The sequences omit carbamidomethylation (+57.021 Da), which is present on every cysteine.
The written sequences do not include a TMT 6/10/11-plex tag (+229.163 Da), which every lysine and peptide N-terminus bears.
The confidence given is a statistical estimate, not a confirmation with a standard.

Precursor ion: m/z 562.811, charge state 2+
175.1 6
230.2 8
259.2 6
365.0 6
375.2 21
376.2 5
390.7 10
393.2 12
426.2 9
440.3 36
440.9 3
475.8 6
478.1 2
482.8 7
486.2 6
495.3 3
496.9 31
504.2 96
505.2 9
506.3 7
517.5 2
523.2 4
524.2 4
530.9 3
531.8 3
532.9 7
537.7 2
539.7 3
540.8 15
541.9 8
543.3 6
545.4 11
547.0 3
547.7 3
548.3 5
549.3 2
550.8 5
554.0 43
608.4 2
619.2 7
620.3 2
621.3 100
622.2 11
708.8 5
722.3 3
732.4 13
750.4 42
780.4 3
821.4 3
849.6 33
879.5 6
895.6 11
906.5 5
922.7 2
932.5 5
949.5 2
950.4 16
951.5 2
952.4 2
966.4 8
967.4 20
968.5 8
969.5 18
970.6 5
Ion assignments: 175.1 y1 | 259.2 y2-NH3 | 375.2 y3 | 376.2 y3+i | 393.2 b1 | 486.2 y4-H2O | 504.2 y4 | 505.2 y4+i | 506.3 b2 | 554.0 p-H2O²⁺ | 619.2 y5 | 620.3 y5+i | 621.3 b3 | 622.2 b3+i | 732.4 y6 | 750.4 b4 | 821.4 a5 | 849.6 b5 | 932.5 b6-H2O | 950.4 b6 | 951.5 b6+i
Rank 1: YIDEVTR 0.99
PTMs: only the fixed ones; Molecular formula: C47[13C]4H82N11[15N]O16; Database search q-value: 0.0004; Observed mass: 1123.607 Da; Residues whose order the peaks leave open: none

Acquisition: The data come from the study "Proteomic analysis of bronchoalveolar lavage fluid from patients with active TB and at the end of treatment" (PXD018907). Sample species: Homo sapiens. For digestion, trypsin was used. MS instrument: Orbitrap Fusion Lumos | fragmentation: CID. Expect fragment mass errors of up to 0.5 m/z.